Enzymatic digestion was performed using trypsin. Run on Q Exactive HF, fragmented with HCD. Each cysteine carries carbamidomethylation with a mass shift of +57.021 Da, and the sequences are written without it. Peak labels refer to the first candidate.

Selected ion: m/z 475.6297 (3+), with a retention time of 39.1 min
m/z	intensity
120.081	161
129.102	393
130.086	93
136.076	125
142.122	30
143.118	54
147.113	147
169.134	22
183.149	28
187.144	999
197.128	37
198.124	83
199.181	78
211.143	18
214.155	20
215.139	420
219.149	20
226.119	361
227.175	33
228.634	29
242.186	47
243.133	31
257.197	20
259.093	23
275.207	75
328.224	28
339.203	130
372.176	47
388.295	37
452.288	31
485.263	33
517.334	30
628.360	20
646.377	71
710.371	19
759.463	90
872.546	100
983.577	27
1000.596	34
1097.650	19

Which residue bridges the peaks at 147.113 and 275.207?
A residue mass of 128.095, that of lysine (K), matches the observed gap of 128.094.

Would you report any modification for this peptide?
No.

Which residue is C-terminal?
K, that is, lysine.

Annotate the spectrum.
y1 +K: 147.113
y2 +K: 275.207
y3 +L: 388.295
y4 +E: 517.334
y5 +E: 646.377
y6 +I: 759.463
y7 +I: 872.546
y8 +Q: 1000.596
y9 +P: 1097.650
b2 +TL: 215.139
b3 +I: 328.224
y1-H2O: 129.102
y1-NH3: 130.086
y2-H2O: 257.197
y5-H2O: 628.360
y8-NH3: 983.577
b2-H2O: 197.128
a2: 187.144
internal-IP-CO: 183.149
internal-PQ-CO: 198.124
internal-LI-CO: 199.181
internal-IP: 211.143
internal-PQ: 226.119
internal-LI: 227.175
internal-LK: 242.186
internal-IE: 243.133
internal-EE: 259.093
internal-IPQ: 339.203
internal-IEE: 372.176
internal-LIPQ: 452.288
internal-IIEE: 485.263
internal-PQIIEE: 710.371

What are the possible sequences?
TLIPQIIEELKK
Confidence in the match: almost certain, 99%

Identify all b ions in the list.
b2 and b3.

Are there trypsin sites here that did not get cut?
The number of missed sites is 1: after K11.

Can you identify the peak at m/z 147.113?
Peak at m/z 147.113, assigned y1: the last residue (K), charge 1+.

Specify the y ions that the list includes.
y1, y2, y3, y4, y5, y6, y7, y8 and y9.